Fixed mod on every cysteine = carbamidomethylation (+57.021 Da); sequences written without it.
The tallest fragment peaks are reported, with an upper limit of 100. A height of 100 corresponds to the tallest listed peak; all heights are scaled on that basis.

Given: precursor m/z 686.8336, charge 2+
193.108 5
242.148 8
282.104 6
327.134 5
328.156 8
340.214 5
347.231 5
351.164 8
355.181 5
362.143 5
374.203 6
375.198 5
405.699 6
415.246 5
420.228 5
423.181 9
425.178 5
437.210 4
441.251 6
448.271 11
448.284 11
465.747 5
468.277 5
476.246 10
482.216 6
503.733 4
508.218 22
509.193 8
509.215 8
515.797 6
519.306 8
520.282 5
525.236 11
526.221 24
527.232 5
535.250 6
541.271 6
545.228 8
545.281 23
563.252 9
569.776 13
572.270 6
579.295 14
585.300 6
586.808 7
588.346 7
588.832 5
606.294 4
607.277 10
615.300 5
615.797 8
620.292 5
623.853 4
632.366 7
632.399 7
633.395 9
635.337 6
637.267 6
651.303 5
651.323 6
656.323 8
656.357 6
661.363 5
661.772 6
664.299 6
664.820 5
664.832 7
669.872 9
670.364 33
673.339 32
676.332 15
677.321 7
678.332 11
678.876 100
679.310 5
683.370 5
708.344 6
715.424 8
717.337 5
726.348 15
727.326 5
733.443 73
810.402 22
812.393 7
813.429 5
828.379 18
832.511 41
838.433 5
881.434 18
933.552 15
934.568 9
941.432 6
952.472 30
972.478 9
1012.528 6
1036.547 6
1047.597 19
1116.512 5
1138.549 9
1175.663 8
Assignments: 545.281 = y4+ | 673.339 = y5+ +Q | 810.402 = y6+ +H | 405.699 = y6++ | 881.434 = y7+ +A | 952.472 = y8+ +A | 1138.549 = y9+ +W | 569.776 = y9++ | 651.303 = y10++ +Y | 563.252 = b5+ | 828.379 = b7+ +HQ | 656.323 = y5-NH3+
Assignment: AYWAAHQPWSR [99%]
Modifications: none; Elemental formula: C65H85N19O15; Calculated mass: 1371.6473 Da; Precursor error: +3.9 ppm; Matched intensity: 18%; Protein: Bone marrow proteoglycan (PRG2, P13727); Termini: one end was not made by the enzyme; Residues whose order the peaks leave open: P8-R11

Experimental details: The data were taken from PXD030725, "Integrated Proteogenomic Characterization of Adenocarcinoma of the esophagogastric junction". The sample under study is from Homo sapiens. Conditions of this sample: material: esophagogastric junction tissue. The proteins had been digested by trypsin. The instrument used was autoflex.